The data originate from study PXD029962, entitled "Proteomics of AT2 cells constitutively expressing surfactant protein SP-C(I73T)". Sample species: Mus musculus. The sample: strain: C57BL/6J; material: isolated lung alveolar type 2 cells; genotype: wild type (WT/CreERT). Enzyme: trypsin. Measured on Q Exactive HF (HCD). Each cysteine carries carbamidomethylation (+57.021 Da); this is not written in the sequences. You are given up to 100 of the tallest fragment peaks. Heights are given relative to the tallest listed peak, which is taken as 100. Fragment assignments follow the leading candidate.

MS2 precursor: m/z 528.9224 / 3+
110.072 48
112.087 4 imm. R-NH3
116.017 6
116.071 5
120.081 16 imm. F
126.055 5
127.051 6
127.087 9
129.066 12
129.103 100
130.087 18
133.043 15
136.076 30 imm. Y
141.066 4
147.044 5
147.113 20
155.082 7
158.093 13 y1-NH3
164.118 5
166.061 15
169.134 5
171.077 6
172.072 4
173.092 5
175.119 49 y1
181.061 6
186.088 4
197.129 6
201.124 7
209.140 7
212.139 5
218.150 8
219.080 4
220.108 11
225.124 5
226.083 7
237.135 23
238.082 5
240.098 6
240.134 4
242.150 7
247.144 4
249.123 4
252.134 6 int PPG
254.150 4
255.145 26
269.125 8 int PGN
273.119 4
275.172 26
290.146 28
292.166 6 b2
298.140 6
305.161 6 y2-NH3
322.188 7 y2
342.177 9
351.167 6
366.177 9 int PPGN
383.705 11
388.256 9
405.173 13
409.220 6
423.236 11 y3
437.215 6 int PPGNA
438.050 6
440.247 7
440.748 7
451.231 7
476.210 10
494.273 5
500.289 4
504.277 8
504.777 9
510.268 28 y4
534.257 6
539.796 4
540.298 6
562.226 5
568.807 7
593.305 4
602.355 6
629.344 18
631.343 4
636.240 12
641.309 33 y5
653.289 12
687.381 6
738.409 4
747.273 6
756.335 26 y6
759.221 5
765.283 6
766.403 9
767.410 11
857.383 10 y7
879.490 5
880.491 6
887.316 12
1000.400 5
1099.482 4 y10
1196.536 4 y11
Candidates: {"YKPPGNATDMSTFR": "99%"}
Modified residues: none; Calculated mass: 1583.7402 Da; Precursor error: +3.2 ppm; Intensity explained: 26%; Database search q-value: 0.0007; Protein match: Intraflagellar transport protein 81 homolog (Ift81, O35594); Residues: 74-87; Taxon: Mus musculus; Neutral mass: 1583.745 Da; Stretches of unproven order: Y1-K2, G5-A7